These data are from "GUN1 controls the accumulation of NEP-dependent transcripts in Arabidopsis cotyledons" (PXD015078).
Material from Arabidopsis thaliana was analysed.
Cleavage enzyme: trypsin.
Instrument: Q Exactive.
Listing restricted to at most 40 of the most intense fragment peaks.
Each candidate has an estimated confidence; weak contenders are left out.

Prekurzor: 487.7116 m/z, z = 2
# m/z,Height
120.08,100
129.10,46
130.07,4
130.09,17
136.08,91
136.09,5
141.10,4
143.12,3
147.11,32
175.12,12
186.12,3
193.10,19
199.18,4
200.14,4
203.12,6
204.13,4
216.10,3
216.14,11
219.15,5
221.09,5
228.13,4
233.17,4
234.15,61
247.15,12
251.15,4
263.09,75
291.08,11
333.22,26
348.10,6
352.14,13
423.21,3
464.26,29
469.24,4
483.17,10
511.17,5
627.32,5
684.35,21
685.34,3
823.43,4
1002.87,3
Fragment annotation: 120.08 = imm. F; 129.10 = y1-H2O; 130.09 = y1-NH3; 136.08 = imm. Y; 147.11 = y1; 193.10 = internal GY-CO; 216.14 = y2-H2O; 221.09 = internal GY; 234.15 = y2; 263.09 = a2; 291.08 = b2; 333.22 = y3; 348.10 = b3; 352.14 = internal GYM; 464.26 = y4; 483.17 = a4; 511.17 = b4; 627.32 = y5; 684.35 = y6
Likeliest peptide: C(pyrocam)FGYMVSK
P(correct): 75%